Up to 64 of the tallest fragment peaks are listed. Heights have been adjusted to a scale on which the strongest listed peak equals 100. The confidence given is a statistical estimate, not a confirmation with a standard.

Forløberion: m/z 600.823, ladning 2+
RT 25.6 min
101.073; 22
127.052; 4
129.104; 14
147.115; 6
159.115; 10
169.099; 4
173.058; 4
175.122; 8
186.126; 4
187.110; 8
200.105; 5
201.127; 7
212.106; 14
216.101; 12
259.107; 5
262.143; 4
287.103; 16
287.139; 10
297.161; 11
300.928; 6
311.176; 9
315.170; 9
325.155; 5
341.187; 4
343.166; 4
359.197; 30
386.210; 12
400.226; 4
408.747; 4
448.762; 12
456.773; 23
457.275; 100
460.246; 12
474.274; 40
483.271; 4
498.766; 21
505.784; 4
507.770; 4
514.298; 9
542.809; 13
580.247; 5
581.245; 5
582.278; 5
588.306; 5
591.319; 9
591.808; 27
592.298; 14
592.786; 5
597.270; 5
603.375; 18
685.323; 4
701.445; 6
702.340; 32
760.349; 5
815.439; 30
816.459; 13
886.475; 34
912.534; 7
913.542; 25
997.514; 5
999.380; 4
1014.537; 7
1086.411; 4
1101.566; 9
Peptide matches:
- VSQAINQTPDK 0.99
Modifications: none | Elemental formula: C50H85N15O19 | Matched intensity: 36% | Bond coverage: 9 of 10 | Protein match: Flavocytochrome c (CKN69_03050, A0A5F0MG62) | Residues: 340-350 | Neutral mass: 1199.631 Da | Order not fixed by the main ion series: I5-N6
Labelled peaks:
886.475	y8
359.197	y3
815.439	y7
101.073	Q immonium
498.766	y9-18^2
129.104	y1-18
386.210	b4
460.246	y4
297.161	b3-18
287.139	int SQA
159.115	a2
1101.566	y10
315.170	b3
187.110	b2
1014.537	y9
147.115	y1
997.514	y9-17
588.306	y5
343.166	y6-17^2
507.770	y9^2
400.226	int SQAI
169.099	b2-18
262.143	y2
685.323	y6-17
341.187	y3-18

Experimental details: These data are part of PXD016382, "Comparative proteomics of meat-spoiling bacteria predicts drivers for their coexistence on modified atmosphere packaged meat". Recorded for this sample: material: bacterial cells; medium: meat simulation medium; time: exponential growth phase. The proteins underwent trypsin digestion. Peptides were fragmented with HCD and the spectra were recorded on Q Exactive HF-X.